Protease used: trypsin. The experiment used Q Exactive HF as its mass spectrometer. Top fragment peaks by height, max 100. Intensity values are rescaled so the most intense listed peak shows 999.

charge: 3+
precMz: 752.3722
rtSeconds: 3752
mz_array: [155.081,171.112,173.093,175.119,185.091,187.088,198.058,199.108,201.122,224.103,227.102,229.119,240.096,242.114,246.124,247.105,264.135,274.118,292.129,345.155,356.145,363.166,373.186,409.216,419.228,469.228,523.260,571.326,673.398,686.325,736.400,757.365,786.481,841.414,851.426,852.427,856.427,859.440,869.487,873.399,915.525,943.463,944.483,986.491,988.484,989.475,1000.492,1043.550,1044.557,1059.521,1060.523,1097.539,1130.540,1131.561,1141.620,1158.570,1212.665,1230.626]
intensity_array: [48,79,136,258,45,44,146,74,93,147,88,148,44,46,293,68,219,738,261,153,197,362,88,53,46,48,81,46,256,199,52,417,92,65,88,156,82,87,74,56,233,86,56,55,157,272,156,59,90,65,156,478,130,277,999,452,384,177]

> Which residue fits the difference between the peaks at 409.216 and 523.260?
The step is 114.044; asparagine (N) has residue mass 114.043 and matches it.

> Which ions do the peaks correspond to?
175.119 (y1) | 409.216 (y3) | 523.260 (y4) | 686.325 (y5) | 757.365 (y6) | 856.427 (y7) | 943.463 (y8) | 1000.492 (y9) | 1097.539 (y10) | 173.093 (b2) | 859.440 (b9) | 1043.550 (b11) | 1158.570 (b12) | 155.081 (b2-H2O) | 841.414 (b9-H2O) | 988.484 (b20-H2O^2+) | 224.103 (int(PGS-H2O)) | 242.114 (int(PGS))

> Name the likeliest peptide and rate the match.
TALSRN(+0.98)GGTLADPGSVAYNFSR
Confidence in the match: 90%